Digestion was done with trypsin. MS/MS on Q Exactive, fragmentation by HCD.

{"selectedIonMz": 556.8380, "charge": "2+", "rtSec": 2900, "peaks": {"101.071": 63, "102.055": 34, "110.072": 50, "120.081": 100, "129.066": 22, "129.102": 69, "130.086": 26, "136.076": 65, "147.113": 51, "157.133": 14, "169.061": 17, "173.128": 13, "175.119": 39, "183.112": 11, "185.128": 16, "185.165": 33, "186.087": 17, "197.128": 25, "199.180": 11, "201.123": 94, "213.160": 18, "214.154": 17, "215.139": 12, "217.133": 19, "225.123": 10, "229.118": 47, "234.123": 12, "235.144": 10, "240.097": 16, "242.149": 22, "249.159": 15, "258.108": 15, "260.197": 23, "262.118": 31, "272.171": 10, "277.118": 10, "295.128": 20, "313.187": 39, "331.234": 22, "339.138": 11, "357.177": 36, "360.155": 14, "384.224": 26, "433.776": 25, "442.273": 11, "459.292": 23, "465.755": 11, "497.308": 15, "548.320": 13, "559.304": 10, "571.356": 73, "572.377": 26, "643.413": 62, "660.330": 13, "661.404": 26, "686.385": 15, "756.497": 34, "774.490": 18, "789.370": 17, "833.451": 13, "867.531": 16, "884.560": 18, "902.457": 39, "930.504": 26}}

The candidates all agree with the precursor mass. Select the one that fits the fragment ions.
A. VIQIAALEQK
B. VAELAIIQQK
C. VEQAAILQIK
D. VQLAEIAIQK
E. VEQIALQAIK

E
b and y ions with a match: 2 for A, 1 for B, 6 for C, 3 for D and 10 for E.

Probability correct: 99%
Ions assigned: {"immonium Q": 101.07, "immonium E": 102.06, "y_1-H2O": 129.10, "y_1-NH3": 130.09, "y_1": 147.11, "a_2": 201.12, "b_2": 229.12, "y_2": 260.20, "int(QIA)": 313.19, "y_3": 331.23, "b_3": 357.18, "int(ALQA)": 384.22, "y_4": 459.29, "parent-NH3++": 548.32, "y_5": 572.38, "y_6": 643.41, "y_7": 756.50, "y_8-NH3": 867.53, "y_8": 884.56}